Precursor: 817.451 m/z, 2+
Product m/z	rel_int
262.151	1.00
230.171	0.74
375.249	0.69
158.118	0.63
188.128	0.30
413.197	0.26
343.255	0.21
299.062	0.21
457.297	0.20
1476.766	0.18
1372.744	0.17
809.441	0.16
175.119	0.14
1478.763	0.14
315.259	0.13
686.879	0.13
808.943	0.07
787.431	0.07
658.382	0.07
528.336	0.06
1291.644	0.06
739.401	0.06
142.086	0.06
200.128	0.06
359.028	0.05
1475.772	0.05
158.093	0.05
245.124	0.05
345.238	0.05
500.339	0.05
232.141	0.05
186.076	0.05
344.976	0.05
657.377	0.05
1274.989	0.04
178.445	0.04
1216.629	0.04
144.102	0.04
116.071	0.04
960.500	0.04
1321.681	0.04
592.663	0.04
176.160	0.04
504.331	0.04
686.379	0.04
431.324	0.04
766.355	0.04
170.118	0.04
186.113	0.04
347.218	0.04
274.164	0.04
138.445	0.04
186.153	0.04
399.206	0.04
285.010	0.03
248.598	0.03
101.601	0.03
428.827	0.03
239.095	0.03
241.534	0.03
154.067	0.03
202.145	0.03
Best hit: (+229.16)-LNAENEK(+229.16)DSR, confident, 99%
Chemical formula: C62[13C]8H118N18[15N]2O24
Monoisotopic mass: 1632.8837 Da
Matched intensity: 43%
Backbone bonds with an ion: 6 of 9
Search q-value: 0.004
Protein: Autophagy-related protein 16-1 (Atg16l1, Q8C0J2)
Position in protein: 205-214
Organism: Mus musculus
Residues the ladder does not order: N5-D8
Annotated peaks: 175.12 is y1, 262.15 is y2, 1291.64 is y9, 343.26 is b1, 457.30 is b2, 528.34 is b3, 657.38 is b4, 1372.74 is b8, 686.88 is b8(2+), 158.09 is y1-NH3, 245.12 is y2-NH3, 960.50 is y6-NH3, 315.26 is a1, 500.34 is a3, 808.94 is prec-NH3(2+), 230.17 is intact tag

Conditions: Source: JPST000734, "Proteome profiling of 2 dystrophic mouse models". The sample was sourced from Mus musculus. Sample conditions: strain: C57BL/6 background; material: tibialis anterior muscle; health: mixed: healthy and Duchenne muscular dystrophy models; time: 16 weeks of age; multiplexed genotypes: wild type, mdx, mdx52 (3 mice each); fraction: IEF fraction 63. Enzymatic digestion was performed using trypsin. Instrument: Q Exactive; fragmentation: HCD.